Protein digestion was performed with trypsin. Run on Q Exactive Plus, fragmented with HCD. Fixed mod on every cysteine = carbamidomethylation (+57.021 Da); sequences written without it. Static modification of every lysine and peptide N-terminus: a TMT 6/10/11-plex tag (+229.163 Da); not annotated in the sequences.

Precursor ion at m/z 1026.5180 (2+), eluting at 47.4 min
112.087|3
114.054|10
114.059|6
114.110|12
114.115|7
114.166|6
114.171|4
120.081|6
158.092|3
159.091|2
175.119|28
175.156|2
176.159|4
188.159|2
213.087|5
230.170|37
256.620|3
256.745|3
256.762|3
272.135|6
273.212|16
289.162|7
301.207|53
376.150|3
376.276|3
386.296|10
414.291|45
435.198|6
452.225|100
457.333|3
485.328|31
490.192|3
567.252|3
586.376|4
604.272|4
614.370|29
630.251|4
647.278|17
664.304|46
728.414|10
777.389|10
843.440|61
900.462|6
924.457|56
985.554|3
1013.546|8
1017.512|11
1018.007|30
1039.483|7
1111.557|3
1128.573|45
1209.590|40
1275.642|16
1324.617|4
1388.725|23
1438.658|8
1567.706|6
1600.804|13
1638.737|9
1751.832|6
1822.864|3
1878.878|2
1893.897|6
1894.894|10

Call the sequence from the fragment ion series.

The neutral mass is 2051.021 Da for the 2+ precursor at m/z 1026.5180.

The y series is read from the C-terminus and starts from water plus a proton (19.018):
y1 175.119: +156.101 = R
y2 289.162: +114.043 = N
y3 452.225: +163.063 = Y
y4 567.252: +115.027 = D
y5 664.304: +97.052 = P
y6 777.389: +113.085 = L/I
y7 924.457: +147.068 = F
y8 1039.483: +115.026 = D
y10 1209.590: +170.107 = a mass that would fit A + V, or G + L/I
y11 1324.617: +115.027 = D
y12 1438.658: +114.041 = N
y13 1567.706: +129.048 = E
y14 1638.737: +71.031 = A
y15 1751.832: +113.095 = L/I
Going from the last y ion to the whole peptide (MH+): 300.20 = A with the terminal +229.16

b series from the N-terminal end, starting value H+ (1.007):
b1 301.207: +300.200 = A with the terminal +229.16
b2 414.291: +113.084 = L/I
b3 485.328: +71.037 = A
b4 614.370: +129.042 = E
b5 728.414: +114.044 = N
b6 843.440: +115.026 = D
b7 900.462: +57.022 = G
b8 1013.546: +113.084 = L/I
b9 1128.573: +115.027 = D
b10 1275.642: +147.069 = F
b11 1388.725: +113.083 = L/I
b13 1600.804: +212.079 = a mass that would fit D + P
MH+ less water exceeds the last b ion by 433.21, corresponding to residues left unassigned

ALAENDGLDFLPDYNR is the matched peptide, and its calculated mass is 2051.016 Da. The masses do not tell L from I, so that choice is not read from the ladders.

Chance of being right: 99%
Fragment annotation: immonium R-NH3 112.087 | immonium F 120.081 | y1-NH3 158.092 | y1 175.119 | int PD 213.087 | tag ion 230.170 | y2-NH3 272.135 | a1 273.212 | y2 289.162 | b1 301.207 | int PDY 376.150 | a2 386.296 | b2 414.291 | y3-NH3 435.198 | y3 452.225 | a3 457.333 | b3 485.328 | int PDYN 490.192 | y4 567.252 | a4 586.376 | b4 614.370 | y5-NH3 647.278 | y5 664.304 | b5 728.414 | y6 777.389 | b6 843.440 | b7 900.462 | y7 924.457 | a8 985.554 | b8 1013.546 | parent-H2O 2+ 1017.512 | parent-NH3 2+ 1018.007 | y8 1039.483 | b9 1128.573 | y10 1209.590 | b10 1275.642 | y11 1324.617 | b11 1388.725 | y12 1438.658 | y13 1567.706 | b13 1600.804 | y14 1638.737 | y15 1751.832